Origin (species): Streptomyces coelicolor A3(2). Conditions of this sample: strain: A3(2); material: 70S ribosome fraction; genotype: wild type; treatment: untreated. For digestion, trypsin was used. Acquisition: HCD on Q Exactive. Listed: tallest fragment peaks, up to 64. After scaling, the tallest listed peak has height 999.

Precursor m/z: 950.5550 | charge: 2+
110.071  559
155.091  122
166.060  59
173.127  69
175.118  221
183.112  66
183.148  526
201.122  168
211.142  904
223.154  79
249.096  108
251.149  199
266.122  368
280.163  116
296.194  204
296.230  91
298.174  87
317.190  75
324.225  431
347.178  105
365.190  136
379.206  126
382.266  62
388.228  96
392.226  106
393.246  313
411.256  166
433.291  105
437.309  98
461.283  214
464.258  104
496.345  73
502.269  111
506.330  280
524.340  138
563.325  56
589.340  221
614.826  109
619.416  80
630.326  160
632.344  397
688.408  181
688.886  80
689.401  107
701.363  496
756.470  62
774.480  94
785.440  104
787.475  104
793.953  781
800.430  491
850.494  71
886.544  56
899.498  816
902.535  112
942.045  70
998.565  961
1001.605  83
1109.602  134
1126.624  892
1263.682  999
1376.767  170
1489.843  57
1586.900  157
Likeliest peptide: ISIPLIHQVVVAQNAAAR (confident)
Modified residues: none; Calculated monoisotopic mass: 1899.1054 Da; Precursor mass error: -5.2 ppm; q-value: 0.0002; Protein match: Large ribosomal subunit protein uL4 (rplD, Q9L0D9); Protein positions: 29-46; Observed mass: 1899.095 Da
Explained peaks:
110.071  559 (imm H)
155.091  122 (?)
166.060  59 (?)
173.127  69 (a2+)
175.118  221 (y1+)
183.112  66 (b2-H2O+)
183.148  526 (int. IP-CO)
201.122  168 (b2+)
211.142  904 (int. IP)
223.154  79 (int. IH-CO)
249.096  108 (?)
251.149  199 (int. IH)
266.122  368 (int. HQ)
280.163  116 (int. SIP-H2O)
296.194  204 (b3-H2O+)
296.230  91 (?)
298.174  87 (int. SIP)
317.190  75 (y3+)
324.225  431 (int. IPL)
347.178  105 (?)
365.190  136 (int. HQV)
379.206  126 (int. IHQ)
382.266  62 (?)
388.228  96 (y4+)
392.226  106 (?)
393.246  313 (b4-H2O+)
411.256  166 (b4+)
433.291  105 (?)
437.309  98 (int. IPLI)
461.283  214 (int. PLIH)
464.258  104 (int. HQVV)
496.345  73 (a5+)
502.269  111 (y5+)
506.330  280 (b5-H2O+)
524.340  138 (b5+)
563.325  56 (?)
589.340  221 (int. PLIHQ)
614.826  109 (?)
619.416  80 (b6-H2O+)
630.326  160 (y6+)
632.344  397 (y12++)
688.408  181 (int. PLIHQV)
688.886  80 (y13++)
689.401  107 (?)
701.363  496 (y7+)
756.470  62 (b7-H2O+)
774.480  94 (b7+)
785.440  104 (y15-NH3++)
787.475  104 (?)
793.953  781 (y15++)
800.430  491 (y8+)
850.494  71 (y16++)
886.544  56 (?)
899.498  816 (y9+)
902.535  112 (b8+)
942.045  70 (parent-NH3++)
998.565  961 (y10+)
1001.605  83 (b9+)
1109.602  134 (y11-NH3+)
1126.624  892 (y11+)
1263.682  999 (y12+)
1376.767  170 (y13+)
1489.843  57 (y14+)
1586.900  157 (y15+)